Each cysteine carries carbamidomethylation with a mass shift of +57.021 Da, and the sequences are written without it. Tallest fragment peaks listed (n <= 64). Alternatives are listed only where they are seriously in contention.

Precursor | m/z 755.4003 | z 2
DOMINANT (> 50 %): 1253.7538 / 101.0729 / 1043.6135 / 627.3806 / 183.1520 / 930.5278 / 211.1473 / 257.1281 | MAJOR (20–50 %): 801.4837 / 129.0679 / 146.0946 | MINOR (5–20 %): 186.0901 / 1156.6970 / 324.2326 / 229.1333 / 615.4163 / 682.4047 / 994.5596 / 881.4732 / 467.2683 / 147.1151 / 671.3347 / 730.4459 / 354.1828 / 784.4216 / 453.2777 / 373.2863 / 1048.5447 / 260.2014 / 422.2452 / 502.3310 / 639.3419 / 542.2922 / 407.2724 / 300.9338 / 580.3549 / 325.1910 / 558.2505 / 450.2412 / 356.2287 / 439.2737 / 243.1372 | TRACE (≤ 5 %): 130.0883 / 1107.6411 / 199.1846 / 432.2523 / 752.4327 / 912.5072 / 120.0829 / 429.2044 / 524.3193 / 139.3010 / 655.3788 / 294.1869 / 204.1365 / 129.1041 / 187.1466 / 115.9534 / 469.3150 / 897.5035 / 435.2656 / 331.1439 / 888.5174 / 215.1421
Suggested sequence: FGGSICETLIDLGK (0.90)
Molecular formula: C66H108N16O22S | Theoretical neutral mass: 1508.7545 Da | Precursor error: +20.9 ppm | Explained intensity: 5% | Cleavages seen: 5 of 13 | Order not fixed by the main ion series: F1-I5, E7-I10, D11-L12
Fragment ions:
120.0829	imm. F
129.1041	y1-H2O
130.0883	y1-NH3
147.1151	y1
204.1365	y2
331.1439	b4-H2O
432.2523	y4
888.5174	y8
1048.5447	y9
Further peaks fit a co-eluting peptide: AGQPIIEADLELIK (2+), giving b2 129.0679, b3 257.1281, y2 260.2014, b4 354.1828, y3 373.2863, b5 467.2683, y4 502.3310, b6 580.3549, y5 615.4163, y6 730.4459, y7 801.4837, y8 930.5278, y9 1043.6135, y10 1156.6970, y11 1253.7538

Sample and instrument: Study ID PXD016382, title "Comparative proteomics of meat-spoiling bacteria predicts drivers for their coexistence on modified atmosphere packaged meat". Recorded for this sample: material: bacterial cells; medium: meat simulation medium; time: exponential growth phase. Cleavage enzyme: trypsin. Peptides were fragmented with HCD and the spectra were recorded on Q Exactive HF-X.